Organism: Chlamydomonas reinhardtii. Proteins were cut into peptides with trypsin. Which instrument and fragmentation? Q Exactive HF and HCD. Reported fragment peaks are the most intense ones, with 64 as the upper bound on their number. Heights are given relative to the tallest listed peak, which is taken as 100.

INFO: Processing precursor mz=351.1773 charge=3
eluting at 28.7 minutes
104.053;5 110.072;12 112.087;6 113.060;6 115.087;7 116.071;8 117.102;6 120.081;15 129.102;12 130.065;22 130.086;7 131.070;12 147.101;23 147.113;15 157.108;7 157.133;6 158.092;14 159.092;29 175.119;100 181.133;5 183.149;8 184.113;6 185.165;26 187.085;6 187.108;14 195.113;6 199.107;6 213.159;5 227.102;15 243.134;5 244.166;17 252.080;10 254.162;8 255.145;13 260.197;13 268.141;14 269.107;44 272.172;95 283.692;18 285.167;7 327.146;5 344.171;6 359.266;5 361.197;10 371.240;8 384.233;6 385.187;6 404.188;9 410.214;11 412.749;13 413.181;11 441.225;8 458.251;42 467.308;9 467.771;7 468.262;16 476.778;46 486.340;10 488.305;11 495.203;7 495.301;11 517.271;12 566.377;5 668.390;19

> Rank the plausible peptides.
#1 MHPEWVPR 99%

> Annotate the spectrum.
- y1, 175.119
- y2, 272.172
- b2, 269.107
- W immonium, 159.092
- y1-NH3, 158.092
- y2-NH3, 255.145
- H immonium, 110.072
- PEW internal, 413.181
- y3, 371.240
- y2-H2O, 254.162
- b4, 495.203
- y1-H2O, 157.108
- R-NH3 immonium, 112.087
- M immonium, 104.053

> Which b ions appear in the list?
b2 and b4.